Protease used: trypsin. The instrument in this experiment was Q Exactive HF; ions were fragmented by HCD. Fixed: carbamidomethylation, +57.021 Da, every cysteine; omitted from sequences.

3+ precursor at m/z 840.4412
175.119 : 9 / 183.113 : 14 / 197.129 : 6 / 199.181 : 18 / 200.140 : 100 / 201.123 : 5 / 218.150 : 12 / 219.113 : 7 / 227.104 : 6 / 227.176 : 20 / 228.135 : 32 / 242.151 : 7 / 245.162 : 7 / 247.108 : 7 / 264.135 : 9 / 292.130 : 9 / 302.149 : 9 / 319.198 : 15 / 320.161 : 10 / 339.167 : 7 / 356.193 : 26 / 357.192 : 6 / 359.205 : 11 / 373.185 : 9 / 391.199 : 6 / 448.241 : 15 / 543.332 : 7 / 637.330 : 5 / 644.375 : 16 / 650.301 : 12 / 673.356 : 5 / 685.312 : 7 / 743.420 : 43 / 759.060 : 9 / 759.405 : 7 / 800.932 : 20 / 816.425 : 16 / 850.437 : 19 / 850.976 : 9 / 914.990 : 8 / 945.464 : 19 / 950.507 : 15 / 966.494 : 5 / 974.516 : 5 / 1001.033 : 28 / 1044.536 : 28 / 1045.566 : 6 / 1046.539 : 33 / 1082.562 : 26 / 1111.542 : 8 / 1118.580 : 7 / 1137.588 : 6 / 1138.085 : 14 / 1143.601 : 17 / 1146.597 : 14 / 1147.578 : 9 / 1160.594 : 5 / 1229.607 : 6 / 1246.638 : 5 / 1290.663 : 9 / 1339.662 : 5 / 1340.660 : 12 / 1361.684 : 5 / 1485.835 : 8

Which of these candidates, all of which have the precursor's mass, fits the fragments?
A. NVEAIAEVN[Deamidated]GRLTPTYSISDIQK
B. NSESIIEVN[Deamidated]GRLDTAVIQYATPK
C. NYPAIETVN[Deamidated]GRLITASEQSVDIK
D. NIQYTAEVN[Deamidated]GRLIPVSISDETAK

Option D. b and y ions matched: 0 for A, 1 for B, 1 for C and 15 for D.

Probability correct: 0.99
Ions assigned:
218.150 y(2)
319.198 y(3)
448.241 y(4)
650.301 y(6)
1046.539 y(10)
1485.835 y(14)
743.420 y(14)(2+)
800.932 y(15)(2+)
914.990 y(17)(2+)
950.507 y(18)(2+)
1001.033 y(19)(2+)
1082.562 y(20)(2+)
1146.597 y(21)(2+)
228.135 b(2)
356.193 b(3)
201.123 y(2)-NH3
1137.588 y(21)-H2O(2+)
1138.085 y(21)-NH3(2+)
339.167 b(3)-NH3
200.140 a(2)
197.129 internal PV
199.181 internal LI-CO
227.176 internal LI
242.151 internal IQ
264.135 internal QY-CO
292.130 internal QY